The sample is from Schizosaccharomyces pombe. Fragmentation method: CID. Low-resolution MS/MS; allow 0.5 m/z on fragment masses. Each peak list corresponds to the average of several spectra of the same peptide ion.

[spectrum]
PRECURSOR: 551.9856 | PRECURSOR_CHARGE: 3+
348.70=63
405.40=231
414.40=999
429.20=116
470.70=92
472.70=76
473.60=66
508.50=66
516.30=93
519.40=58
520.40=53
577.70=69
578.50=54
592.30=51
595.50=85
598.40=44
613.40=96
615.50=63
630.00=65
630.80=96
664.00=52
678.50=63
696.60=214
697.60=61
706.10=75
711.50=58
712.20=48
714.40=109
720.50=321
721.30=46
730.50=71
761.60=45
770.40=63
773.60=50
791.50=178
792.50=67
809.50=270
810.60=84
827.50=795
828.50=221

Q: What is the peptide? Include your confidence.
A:
#1 TLIATITLPDVSPNAK (confidence 99%)

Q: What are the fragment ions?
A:
- b8-H2O²⁺ or y8-H2O²⁺, 405.40
- y8²⁺ or b8²⁺, 414.40
- y4, 429.20
- y9²⁺, 470.70
- y5, 516.30
- b6-H2O, 595.50
- b6 or b12²⁺, 613.40
- y6, 615.50
- y13²⁺, 664.00
- b7, 714.40
- y14²⁺, 720.50
- y7, 730.50
- b8-H2O or y8-H2O, 809.50
- y8 or b8, 827.50

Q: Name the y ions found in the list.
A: y4, y5, y6, y7, y9, y13 and y14.

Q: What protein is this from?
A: Heat shock protein 70 homolog C57A7.12 (SPAC57A7.12, P87142), residues 519 to 534.